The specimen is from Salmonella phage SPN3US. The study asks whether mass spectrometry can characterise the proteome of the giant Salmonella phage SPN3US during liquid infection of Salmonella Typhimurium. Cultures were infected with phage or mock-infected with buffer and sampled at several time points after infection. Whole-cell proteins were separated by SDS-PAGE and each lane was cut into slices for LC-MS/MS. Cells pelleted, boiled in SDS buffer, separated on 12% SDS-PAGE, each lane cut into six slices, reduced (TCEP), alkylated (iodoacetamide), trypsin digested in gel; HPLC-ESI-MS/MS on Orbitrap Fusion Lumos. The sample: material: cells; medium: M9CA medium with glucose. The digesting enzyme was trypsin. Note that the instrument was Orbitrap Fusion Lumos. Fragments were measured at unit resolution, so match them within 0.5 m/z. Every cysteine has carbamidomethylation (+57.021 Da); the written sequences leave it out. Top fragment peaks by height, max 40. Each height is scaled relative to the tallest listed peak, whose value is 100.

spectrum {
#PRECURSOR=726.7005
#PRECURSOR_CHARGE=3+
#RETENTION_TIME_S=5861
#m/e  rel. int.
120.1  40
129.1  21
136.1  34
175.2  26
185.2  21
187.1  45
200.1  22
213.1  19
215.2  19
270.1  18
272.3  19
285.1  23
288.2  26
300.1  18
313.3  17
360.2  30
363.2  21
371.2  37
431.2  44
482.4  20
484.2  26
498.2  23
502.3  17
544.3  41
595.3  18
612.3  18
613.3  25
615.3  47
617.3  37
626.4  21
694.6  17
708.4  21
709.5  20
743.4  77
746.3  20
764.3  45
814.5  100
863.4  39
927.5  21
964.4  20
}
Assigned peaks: 175.2: y1 | 431.2: y4 | 544.3: y5 | 615.3: y6 | 743.4: y7 | 814.5: y8 | 927.5: y9 | 617.3: b5 | 764.3: b6 | 863.4: b7 | 964.4: b8 | 626.4: b11(2+) | 285.1: b2-H2O | 746.3: b6-H2O | 360.2: y3 or b3 | 120.1: F immonium
ID: (ac)-LM(ox)GEQFVTGETIAQALANAR (confidence 0.75); alternatively anything else (confidence 0.25)